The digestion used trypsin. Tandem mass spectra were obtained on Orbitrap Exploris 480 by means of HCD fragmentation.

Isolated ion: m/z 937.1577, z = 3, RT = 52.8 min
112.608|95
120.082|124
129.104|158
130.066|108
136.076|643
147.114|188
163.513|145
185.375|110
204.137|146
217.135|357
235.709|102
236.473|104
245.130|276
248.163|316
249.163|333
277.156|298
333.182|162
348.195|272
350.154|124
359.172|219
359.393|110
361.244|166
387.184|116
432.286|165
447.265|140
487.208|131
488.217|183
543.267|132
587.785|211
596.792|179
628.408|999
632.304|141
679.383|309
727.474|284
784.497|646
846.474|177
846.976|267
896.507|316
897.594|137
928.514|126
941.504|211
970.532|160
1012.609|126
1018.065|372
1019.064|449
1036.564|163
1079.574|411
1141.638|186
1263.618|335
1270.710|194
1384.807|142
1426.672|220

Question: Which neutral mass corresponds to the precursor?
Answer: 2808.451 Da; that is (m/z − 1.00728) times 3.

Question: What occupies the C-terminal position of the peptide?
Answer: K (lysine).

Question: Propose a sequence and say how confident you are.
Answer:
* WYGQGEVLSTAAYIEEDLGVPVALTK	0.99

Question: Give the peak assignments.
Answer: 129.104 (y1-H2O), 136.076 (immonium Y), 147.114 (y1), 248.163 (y2), 249.163 (int(YI-CO)), 277.156 (int(YI)), 348.195 (int(AYI)), 350.154 (b2), 361.244 (y3), 432.286 (y4), 487.208 (int(IEED)), 628.408 (y6), 727.474 (y7), 784.497 (y8), 897.594 (y9), 1012.609 (y10), 1036.564 (y20-NH3++), 1141.638 (y11), 1263.618 (b12), 1270.710 (y12), 1426.672 (b13)

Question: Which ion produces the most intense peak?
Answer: What appears at m/z 628.408 is y6, namely the last 6 residues (PVALTK), charge 1+.

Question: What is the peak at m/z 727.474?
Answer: The ion y7 accounts for m/z 727.474: the last 7 residues (VPVALTK), charge 1+.